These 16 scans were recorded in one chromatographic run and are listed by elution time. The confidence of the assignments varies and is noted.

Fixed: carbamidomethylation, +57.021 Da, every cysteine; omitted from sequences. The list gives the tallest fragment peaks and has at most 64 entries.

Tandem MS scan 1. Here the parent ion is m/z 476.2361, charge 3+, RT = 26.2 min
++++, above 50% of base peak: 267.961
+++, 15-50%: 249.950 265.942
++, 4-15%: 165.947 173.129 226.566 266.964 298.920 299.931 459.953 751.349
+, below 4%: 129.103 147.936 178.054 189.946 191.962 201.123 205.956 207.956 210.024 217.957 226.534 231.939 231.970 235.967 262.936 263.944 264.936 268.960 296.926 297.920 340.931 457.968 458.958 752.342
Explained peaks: no ion series assigned
Sequence: unassigned
Neutral mass: 1425.686 Da

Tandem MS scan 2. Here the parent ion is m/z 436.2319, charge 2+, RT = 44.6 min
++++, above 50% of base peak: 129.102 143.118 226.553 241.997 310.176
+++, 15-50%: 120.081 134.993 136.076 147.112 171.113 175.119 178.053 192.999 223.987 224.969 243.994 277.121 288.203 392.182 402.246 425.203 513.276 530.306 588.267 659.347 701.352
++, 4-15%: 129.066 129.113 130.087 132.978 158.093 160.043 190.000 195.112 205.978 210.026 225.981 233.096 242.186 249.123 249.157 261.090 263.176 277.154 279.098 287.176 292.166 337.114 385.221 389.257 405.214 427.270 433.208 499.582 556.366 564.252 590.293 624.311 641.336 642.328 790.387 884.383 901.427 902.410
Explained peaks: 147.112 = y1 | 310.176 = y2 | 425.203 = y3 | 588.267 = y4 | 701.352 = y5 | 171.113 = b2 | 129.102 = y1-H2O | 130.087 = y1-NH3 | 292.166 = y2-H2O | 143.118 = a2 | 392.182 = internal IYD | 136.076 = imm(Y)
Sequence: GLIYDYK (confidence 0.85)
Mods: none | From protein: Carbohydrate ABC transporter substrate-binding protein, CUT1 family (SAMN02745226_01831, A0A1M7TCI3) | Neutral mass: 870.449 Da | Stretches of unproven order: G1-L2
Probably co-isolated: IKFEMEQNLR, 3+, precursor 436.56. Ions: 175.119 = y1 | 242.186 = b2 | 288.203 = y2 | 389.257 = b3 | 402.246 = y3 | 530.306 = y4 | 659.347 = y5 | 790.387 = y6

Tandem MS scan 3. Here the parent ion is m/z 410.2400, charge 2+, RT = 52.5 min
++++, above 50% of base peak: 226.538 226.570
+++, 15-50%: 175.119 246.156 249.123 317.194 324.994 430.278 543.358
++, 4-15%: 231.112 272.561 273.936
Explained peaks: 175.119 = y1 | 246.156 = y2 | 317.194 = y3 | 430.278 = y4 | 543.358 = y5 | 249.123 = a2
Sequence: EFLLAAR (confidence 0.95)
Mods: none | From protein: Alanine racemase (SAMN02745226_01068, A0A1M7SLW4) | Neutral mass: 818.465 Da | Stretches of unproven order: E1-F2

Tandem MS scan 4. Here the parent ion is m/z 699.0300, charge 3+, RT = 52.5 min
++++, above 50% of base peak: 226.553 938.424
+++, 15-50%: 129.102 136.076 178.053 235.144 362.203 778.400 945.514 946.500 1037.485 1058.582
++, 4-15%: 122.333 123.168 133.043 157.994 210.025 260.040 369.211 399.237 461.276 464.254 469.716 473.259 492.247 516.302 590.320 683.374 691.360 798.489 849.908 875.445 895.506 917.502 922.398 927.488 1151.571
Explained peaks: 362.203 = y3 | 461.276 = y4 | 590.320 = y5 | 691.360 = y6 | 778.400 = y7 | 938.424 = y8 | 469.716 = y8^2+ | 1037.485 = y9 | 945.514 = b9 | 473.259 = b9^2+ | 1058.582 = b10 | 129.102 = y1-H2O | 927.488 = b9-H2O | 464.254 = b9-H2O^2+ | 235.144 = a2 | 369.211 = internal PSAL | 133.043 = imm(C(cam)) | 136.076 = imm(Y)
Sequence: VYKELGPSALVCSTEVNTK (confidence 0.90)
Mods: only the fixed ones | From protein: Probable glycine dehydrogenase (decarboxylating) subunit 1 (gcvPA, A0A1M7SI17) | Neutral mass: 2094.068 Da | Stretches of unproven order: V1-A9, N17-K19

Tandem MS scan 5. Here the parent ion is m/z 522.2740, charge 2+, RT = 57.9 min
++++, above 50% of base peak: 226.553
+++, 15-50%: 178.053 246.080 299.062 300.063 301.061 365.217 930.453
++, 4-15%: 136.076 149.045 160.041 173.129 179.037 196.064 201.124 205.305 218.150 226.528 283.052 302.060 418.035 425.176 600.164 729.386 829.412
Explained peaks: 218.150 = y2 | 365.217 = y3 | 930.453 = y8 | 201.124 = b2 | 173.129 = a2 | 136.076 = imm(Y)
Sequence: LSDYSIFAK (confidence 0.75)
Neutral mass: 1042.533 Da

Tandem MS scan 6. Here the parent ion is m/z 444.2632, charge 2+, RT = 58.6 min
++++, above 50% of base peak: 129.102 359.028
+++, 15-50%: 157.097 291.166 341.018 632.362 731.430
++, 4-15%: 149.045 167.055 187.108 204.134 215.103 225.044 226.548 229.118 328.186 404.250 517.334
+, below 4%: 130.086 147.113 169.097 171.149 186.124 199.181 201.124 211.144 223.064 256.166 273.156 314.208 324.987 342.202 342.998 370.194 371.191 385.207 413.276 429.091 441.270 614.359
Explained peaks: 147.113 = y1 | 204.134 = y2 | 291.166 = y3 | 404.250 = y4 | 517.334 = y5 | 632.362 = y6 | 731.430 = y7 | 157.097 = b2 | 256.166 = b3 | 371.191 = b4 | 130.086 = y1-NH3 | 186.124 = y2-H2O | 187.108 = y2-NH3 | 273.156 = y3-H2O | 129.102 = a2 | 201.124 = internal IS | 215.103 = internal VD | 229.118 = internal DL | 314.208 = internal LIS | 328.186 = internal VDL | 342.202 = internal DLI | 441.270 = internal VDLI
Sequence: GVVDLISGK (confidence 0.99)
Mods: none | From protein: Elongation factor G (SAMN02745226_00200, A0A1M7RV98) | Neutral mass: 886.512 Da | Stretches of unproven order: G1-V2

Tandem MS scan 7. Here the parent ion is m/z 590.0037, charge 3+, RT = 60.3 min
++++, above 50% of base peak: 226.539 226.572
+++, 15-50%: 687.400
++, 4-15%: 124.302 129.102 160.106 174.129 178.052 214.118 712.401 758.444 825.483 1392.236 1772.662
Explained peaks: 687.400 = y7 | 758.444 = y8 | 214.118 = b2 | 712.401 = b7 | 825.483 = b8 | 129.102 = y1-H2O
Sequence: VNVKDVGLANAGAIEGLK (confidence 0.90)
Mods: none | From protein: Carbohydrate ABC transporter substrate-binding protein, CUT1 family (SAMN02745226_01831, A0A1M7TCI3) | Neutral mass: 1766.989 Da | Stretches of unproven order: V1-N2, V3-G7, A9-N10, G12-K18

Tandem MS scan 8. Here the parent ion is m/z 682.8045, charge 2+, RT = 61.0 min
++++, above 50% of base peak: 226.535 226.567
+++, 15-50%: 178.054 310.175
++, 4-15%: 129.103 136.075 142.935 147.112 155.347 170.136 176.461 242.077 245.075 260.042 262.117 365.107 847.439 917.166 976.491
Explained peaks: 147.112 = y1 | 310.175 = y2 | 847.439 = y6 | 976.491 = y7 | 129.103 = y1-H2O | 242.077 = b3-H2O | 136.075 = imm(Y)
Sequence: GSDEEYFNIYK (confidence 0.90)
Mods: none | From protein: DUF4350 domain-containing protein (SAMN02745226_00470, A0A1M7S4X4) | Neutral mass: 1363.594 Da | Stretches of unproven order: G1-E4, Y6-I9

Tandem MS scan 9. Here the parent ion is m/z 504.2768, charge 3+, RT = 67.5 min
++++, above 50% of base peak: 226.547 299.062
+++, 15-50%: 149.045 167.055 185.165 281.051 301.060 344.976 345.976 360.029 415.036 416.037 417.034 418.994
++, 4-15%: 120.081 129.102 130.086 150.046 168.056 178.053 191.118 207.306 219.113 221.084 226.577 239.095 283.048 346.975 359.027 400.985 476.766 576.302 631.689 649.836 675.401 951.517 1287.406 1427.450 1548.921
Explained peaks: 675.401 = y6 | 951.517 = y8 | 576.302 = y10^2+ | 649.836 = y11^2+ | 129.102 = y1-H2O | 130.086 = y1-NH3 | 185.165 = a2 | 120.081 = imm(F)
Sequence: VLFAEFEKETGIK (confidence 0.90)
Mods: none | From protein: Iron(III) transport system substrate-binding protein (SAMN02745226_00300, A0A1M7RXN2) | Neutral mass: 1509.809 Da | Stretches of unproven order: V1-L2, A4-E5, F6-E7, K8-K13

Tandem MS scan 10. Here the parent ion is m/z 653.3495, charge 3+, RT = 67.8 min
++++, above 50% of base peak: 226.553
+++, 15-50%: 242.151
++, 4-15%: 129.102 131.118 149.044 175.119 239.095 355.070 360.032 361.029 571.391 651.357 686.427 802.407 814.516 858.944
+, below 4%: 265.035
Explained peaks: 175.119 = y1 | 571.391 = y5 | 686.427 = y6 | 814.516 = y7 | 802.407 = y14^2+ | 858.944 = y15^2+ | 242.151 = b2
Sequence: IQISTDGENWKDVVVVR (confidence 0.90)
Mods: none | From protein: Endo-beta-N-acetylglucosaminidase D (SAMN02745226_01500, A0A1M7T3B2) | Neutral mass: 1957.027 Da | Stretches of unproven order: I1-Q2, S4-W10

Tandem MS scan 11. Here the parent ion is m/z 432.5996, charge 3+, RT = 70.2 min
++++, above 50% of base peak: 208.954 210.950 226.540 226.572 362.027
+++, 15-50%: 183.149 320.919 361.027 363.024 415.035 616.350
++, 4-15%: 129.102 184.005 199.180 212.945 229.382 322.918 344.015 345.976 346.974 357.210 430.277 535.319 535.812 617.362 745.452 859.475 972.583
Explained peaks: 430.277 = y4 | 616.350 = y5 | 859.475 = y7 | 535.319 = y9^2+ | 357.210 = y9^3+ | 199.180 = a2
Sequence: LLPLDKWALAR (confidence 0.90)
Mods: none | From protein: Isoleucine--tRNA ligase (ileS, A0A1M7TER0) | Neutral mass: 1294.777 Da | Stretches of unproven order: P3-L4, D5-K6, A8-R11

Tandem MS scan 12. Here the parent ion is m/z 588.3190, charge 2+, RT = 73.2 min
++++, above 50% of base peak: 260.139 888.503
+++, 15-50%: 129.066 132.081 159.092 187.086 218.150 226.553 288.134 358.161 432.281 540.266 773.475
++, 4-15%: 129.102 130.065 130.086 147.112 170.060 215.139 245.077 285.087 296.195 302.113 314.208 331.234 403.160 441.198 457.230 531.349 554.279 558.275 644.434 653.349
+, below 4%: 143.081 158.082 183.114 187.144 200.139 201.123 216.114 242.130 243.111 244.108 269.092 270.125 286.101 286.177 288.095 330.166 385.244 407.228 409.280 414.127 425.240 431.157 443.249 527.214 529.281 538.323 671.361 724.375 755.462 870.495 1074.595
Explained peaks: 147.112 = y1 | 218.150 = y2 | 331.234 = y3 | 432.281 = y4 | 531.349 = y5 | 644.434 = y6 | 773.475 = y7 | 888.503 = y8 | 288.134 = b2 | 403.160 = b3 | 129.102 = y1-H2O | 130.086 = y1-NH3 | 200.139 = y2-H2O | 201.123 = y2-NH3 | 314.208 = y3-NH3 | 755.462 = y7-H2O | 870.495 = y8-H2O | 529.281 = y9-NH3^2+ | 270.125 = b2-H2O | 260.139 = a2 | 187.144 = internal TI-CO | 215.139 = internal TI | 245.077 = internal DE | 286.177 = internal TIA | 302.113 = internal WD | 358.161 = internal DEL | 385.244 = internal VTIA | 431.157 = internal WDE | 443.249 = internal ELVT | 457.230 = internal DELV | 159.092 = imm(W)
Sequence: TWDELVTIAK (confidence 0.99)
Mods: none | From protein: Carbohydrate ABC transporter substrate-binding protein, CUT1 family (SAMN02745226_00049, A0A1M7RR52) | Neutral mass: 1174.623 Da | Stretches of unproven order: T1-W2

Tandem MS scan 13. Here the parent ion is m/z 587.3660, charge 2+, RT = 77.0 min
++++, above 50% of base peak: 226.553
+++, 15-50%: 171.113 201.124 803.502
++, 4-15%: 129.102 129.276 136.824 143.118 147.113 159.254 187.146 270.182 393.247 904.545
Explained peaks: 147.113 = y1 | 393.247 = y3 | 803.502 = y7 | 904.545 = y8 | 171.113 = b2 | 270.182 = b3 | 129.102 = y1-H2O | 143.118 = a2 | 201.124 = internal VT
Sequence: VAVTPVTLFVK (confidence 0.99)
Mods: none | From protein: Uncharacterized protein (SAMN02745226_00382, A0A1M7S047) | Neutral mass: 1172.717 Da | Stretches of unproven order: V1-A2, P5-L8, F9-V10

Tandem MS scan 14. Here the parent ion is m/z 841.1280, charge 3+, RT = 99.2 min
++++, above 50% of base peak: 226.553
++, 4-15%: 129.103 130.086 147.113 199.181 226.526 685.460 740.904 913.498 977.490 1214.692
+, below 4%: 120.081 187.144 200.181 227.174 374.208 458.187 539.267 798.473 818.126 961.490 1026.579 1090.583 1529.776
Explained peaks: no ion series assigned
Sequence: no peptide assigned
Neutral mass: 2520.362 Da

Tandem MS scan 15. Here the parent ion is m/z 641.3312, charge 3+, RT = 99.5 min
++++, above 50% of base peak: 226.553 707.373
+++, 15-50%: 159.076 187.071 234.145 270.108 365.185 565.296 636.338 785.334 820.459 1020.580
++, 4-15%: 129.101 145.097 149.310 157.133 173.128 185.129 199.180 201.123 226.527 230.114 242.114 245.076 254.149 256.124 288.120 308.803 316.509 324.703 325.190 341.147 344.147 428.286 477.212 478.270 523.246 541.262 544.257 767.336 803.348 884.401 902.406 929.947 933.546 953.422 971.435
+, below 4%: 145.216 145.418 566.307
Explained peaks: 234.145 = y2 | 365.185 = y3 | 478.270 = y4 | 565.296 = y5 | 636.338 = y6 | 707.373 = y7 | 820.459 = y8 | 933.546 = y9 | 1020.580 = y10 | 187.071 = b2 | 288.120 = b3 | 803.348 = b8 | 902.406 = b9 | 129.101 = y1-H2O | 270.108 = b3-H2O | 341.147 = b4-H2O | 541.262 = b6-H2O | 785.334 = b8-H2O | 884.401 = b9-H2O | 971.435 = b10-H2O | 159.076 = a2 | 157.133 = internal IA-CO | 173.128 = internal TV-CO | 185.129 = internal IA | 201.123 = internal TV | 230.114 = internal AAS | 245.076 = internal DE | 344.147 = internal VDE
Sequence: DATATVDEVSLIAASIMSK (confidence 0.99)
Mods: none | From protein: Pyrimidine-nucleoside phosphorylase (SAMN02745226_00145, A0A1M7RU53) | Neutral mass: 1920.972 Da | Stretches of unproven order: D1-A2, A4-E8, S18-K19

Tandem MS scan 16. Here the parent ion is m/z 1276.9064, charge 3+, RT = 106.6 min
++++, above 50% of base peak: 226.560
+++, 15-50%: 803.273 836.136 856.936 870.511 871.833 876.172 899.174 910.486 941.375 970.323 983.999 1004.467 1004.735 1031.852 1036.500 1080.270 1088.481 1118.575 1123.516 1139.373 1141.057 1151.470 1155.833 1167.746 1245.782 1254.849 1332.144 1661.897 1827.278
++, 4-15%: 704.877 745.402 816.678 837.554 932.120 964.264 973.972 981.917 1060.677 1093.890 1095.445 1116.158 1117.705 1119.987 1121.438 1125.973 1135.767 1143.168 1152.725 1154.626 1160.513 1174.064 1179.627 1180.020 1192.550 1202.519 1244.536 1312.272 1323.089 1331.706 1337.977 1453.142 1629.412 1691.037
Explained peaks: no ion series assigned
Sequence: unidentified
Neutral mass: 3827.697 Da

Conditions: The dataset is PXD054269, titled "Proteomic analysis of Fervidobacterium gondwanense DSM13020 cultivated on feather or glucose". The sample is from Fervidobacterium gondwanense DSM 13020. Sample details: strain: DSM 13020; genome: CP126501. Proteolytic enzyme: trypsin. Mass spectrometer: Orbitrap Exploris 480.